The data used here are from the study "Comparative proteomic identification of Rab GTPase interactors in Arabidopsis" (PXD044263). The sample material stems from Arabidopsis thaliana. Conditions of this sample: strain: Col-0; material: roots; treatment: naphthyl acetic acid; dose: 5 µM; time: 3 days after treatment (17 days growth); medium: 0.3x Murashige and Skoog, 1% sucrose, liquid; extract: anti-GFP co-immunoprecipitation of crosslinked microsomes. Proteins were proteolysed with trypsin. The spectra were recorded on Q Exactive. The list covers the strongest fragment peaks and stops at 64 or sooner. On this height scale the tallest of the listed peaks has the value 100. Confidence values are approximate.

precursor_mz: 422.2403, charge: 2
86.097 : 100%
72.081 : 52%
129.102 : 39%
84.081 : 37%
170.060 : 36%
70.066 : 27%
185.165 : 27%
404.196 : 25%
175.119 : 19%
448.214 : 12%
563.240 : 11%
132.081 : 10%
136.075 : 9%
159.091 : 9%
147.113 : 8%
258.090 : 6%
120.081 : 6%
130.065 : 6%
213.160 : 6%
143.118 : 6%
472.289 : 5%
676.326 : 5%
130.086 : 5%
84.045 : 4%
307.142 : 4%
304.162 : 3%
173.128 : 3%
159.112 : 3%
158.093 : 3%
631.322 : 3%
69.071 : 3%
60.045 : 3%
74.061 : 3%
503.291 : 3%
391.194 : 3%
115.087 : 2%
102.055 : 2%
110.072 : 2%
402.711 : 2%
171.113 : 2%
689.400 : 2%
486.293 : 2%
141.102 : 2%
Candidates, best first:
1) IVLNPC[+57.0215]K [90%]
PTMs: carbamidomethylation on C6; Monoisotopic mass: 842.4684 Da; Precursor mass error: -2.8 ppm; Neutral mass: 842.466 Da
Peak labels:
immonium L/I 86.097
immonium V 72.081
y_1-H2O 129.102
immonium K-NH3 84.081
immonium P 70.066
a_2 185.165
y_3 404.196
y_1 147.113
int PC[+57.0215] 258.090
b_2 213.160
y_1-NH3 130.086
y_2 307.142
y_5 631.322